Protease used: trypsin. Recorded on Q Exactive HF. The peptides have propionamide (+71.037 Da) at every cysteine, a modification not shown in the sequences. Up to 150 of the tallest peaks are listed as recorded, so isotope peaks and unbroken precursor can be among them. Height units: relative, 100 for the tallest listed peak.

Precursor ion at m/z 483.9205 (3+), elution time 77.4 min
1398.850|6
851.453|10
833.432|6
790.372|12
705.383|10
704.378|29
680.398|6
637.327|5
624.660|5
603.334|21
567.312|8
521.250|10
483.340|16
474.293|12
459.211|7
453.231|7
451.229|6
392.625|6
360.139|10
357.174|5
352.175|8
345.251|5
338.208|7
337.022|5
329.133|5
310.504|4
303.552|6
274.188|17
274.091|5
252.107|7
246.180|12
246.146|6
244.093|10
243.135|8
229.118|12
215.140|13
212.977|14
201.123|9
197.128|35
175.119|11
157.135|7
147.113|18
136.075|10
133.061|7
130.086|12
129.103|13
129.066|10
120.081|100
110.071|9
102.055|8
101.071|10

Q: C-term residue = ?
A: Lysine, i.e. K.

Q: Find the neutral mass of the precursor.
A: The expression (m/z − 1.00728) × 3 evaluates to 1448.740 Da.

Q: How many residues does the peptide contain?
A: Residues: 12.

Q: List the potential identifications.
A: EILDQFTEEVVK
Chance of being right: 0.99

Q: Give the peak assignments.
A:
| m/z | ion |
|---|---|
| 147.113 | y1 +K |
| 246.180 | y2 +V |
| 345.251 | y3 +V |
| 474.293 | y4 +E |
| 603.334 | y5 +E |
| 704.378 | y6 +T |
| 851.453 | y7 +F |
| 243.135 | b2 +EI |
| 129.103 | y1-H2O |
| 130.086 | y1-NH3 |
| 833.432 | y7-H2O |
| 338.208 | b3-H2O |
| 453.231 | b4-H2O |
| 102.055 | a1 |
| 215.140 | a2 |
| 201.123 | int. LD-CO |
| 229.118 | int. LD |
| 244.093 | int. DQ |
| 360.139 | int. TEE |
| 459.211 | int. TEEV |
| 101.071 | imm Q |
| 120.081 | imm F |
| 705.383 | y6 isotope |